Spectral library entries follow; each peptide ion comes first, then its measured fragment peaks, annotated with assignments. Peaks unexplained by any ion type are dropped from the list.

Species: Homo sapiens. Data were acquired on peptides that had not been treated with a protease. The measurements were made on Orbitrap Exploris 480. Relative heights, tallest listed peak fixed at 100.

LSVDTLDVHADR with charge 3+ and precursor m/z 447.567
110.071 13 immonium H
159.113 68 internal SV-CO
173.129 56 a2
175.119 25 y1
187.108 35 internal SV
201.124 51 b2
215.103 15 internal VD
217.084 15 internal DT
249.625 16 y4++
299.160 24 y5++
356.674 13 y6++
413.216 27 y7++
463.739 46 y8++
498.244 63 y4
512.245 16 y9-H2O++
521.253 91 y9++
570.787 52 y10++
597.312 40 y5
614.304 61 y11++
712.340 100 y6
825.423 43 y7
926.469 27 y8
1041.499 59 y9
Certainty: 99%

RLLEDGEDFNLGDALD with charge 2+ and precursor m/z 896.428
120.081 24 immonium F
157.134 12 internal AL-CO
185.129 18 internal AL
244.093 18 internal GDA
247.129 39 y2
286.140 16 internal LGD
357.177 26 internal LGDA
383.278 12 b3
400.184 10 internal NLGD
490.216 9 y5
512.321 15 b4
595.279 44 b10++
603.302 10 y6
627.347 20 b5
651.821 60 b11++
680.332 11 b12++
717.337 8 y7
728.839 10 b13-H2O++
729.333 35 b13-NH3++
737.846 73 b13++
764.358 13 b14-H2O++
764.851 24 b14-NH3++
773.364 38 b14++
813.411 26 b7
887.910 8 precursor-NH3++
928.440 52 b8
1075.510 48 b9
1189.551 100 b10
1274.636 16 a11
1302.635 55 b11
1359.661 16 b12
1474.687 39 b13
1545.721 48 b14
Certainty: 99%

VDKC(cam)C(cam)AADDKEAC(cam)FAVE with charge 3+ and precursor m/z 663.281
102.055 15 immonium E
120.081 52 immonium F
130.050 24 y1-H2O
133.043 8 immonium C(cam)
143.118 6 internal AV-CO
148.061 100 y1
171.113 6 internal AV
232.076 6 internal C(cam)A
247.130 50 y2
379.144 8 internal AC(cam)F
503.230 8 b4
682.286 8 b12++
734.299 15 b6
762.303 40 b13++
805.335 14 b7
835.836 34 b14++
862.348 6 b15-H2O++
871.357 58 b15++
920.365 10 b8
920.892 10 b16++
921.388 15 b16++ isotope
1035.387 9 b9
Certainty: 99%